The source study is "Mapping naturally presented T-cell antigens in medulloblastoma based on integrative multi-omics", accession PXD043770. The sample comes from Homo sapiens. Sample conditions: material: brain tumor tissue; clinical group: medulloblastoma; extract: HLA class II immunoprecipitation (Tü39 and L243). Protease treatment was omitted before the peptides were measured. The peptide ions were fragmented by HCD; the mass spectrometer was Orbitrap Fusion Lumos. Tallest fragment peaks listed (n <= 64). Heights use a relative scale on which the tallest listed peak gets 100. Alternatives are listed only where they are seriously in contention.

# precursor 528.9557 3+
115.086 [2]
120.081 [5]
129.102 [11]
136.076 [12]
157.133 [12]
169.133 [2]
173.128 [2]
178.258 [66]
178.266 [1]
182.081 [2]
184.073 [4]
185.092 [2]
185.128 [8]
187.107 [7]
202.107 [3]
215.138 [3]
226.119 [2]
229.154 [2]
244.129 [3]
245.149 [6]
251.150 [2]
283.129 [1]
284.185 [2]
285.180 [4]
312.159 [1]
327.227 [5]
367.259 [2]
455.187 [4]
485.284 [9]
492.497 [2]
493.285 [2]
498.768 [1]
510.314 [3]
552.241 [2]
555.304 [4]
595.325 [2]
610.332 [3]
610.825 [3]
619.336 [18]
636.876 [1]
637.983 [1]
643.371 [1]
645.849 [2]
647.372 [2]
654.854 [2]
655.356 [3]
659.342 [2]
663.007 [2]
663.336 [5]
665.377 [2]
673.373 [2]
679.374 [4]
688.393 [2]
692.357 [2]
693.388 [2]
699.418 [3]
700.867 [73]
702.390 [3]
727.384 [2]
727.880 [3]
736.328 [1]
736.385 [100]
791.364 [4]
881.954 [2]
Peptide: IAYQLSRSRNITY 99%
Chemical formula: C70H113N21O21 | Theoretical neutral mass: 1583.8420 Da | Matched intensity: 59% | Bond coverage: 8 of 12 | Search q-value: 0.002 | Protein match: Prohibitin 1 (PHB1, P35232) | Order not shown by the fragments: S6-N10
Peaks accounted for: y1 (182.081) | y2 (283.129) | y8++ (498.768) | y9++ (555.304) | y10++ (619.336) | y11++ (700.867) | y12++ (736.385) | b2 (185.128) | b10++ (595.325) | b12++ (702.390) | y10-H2O++ (610.332) | y10-NH3++ (610.825) | y11-NH3++ (692.357) | y12-H2O++ (727.384) | b6-NH3 (659.342) | b12-H2O++ (693.388) | a2 (157.133) | internal IT (215.138) | internal QLSR (485.284) | imm(Y) (136.076) | y12-H2O++ 13C (727.880)